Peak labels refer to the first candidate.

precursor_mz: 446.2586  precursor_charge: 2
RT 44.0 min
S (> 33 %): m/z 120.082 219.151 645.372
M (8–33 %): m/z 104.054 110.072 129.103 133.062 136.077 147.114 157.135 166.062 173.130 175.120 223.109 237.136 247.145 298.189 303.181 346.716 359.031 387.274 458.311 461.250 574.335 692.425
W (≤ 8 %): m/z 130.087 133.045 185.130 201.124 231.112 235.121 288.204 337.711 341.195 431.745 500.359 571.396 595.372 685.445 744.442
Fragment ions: 175.120 -> y1 +R; 461.250 -> y4 +ANT; 574.335 -> y5 +L; 645.372 -> y6 +A; 744.442 -> y7 +V; 247.145 -> b2 +FV; 219.151 -> a2; 157.135 -> internal AL-CO; 185.130 -> internal AL; 120.082 -> immonium F
Call: FVALANTR
Assignment confidence: 0.99
Close rivals: none found
Mods: none
Molecular formula: C40H66N12O11
Calculated mass: 890.4974 Da
Share of listed intensity explained: 45%
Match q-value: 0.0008
From protein: Type 2C protein phosphatase (PTC6, Q59MW1)
Protein positions: 282-289
Species: Candida albicans
Order not fixed by the main ion series: A5-T7

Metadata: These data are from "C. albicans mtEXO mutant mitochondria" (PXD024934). The sample originates from Candida albicans. Protein cleavage by trypsin. The instrument in this experiment was LTQ Orbitrap Elite; ions were fragmented by HCD.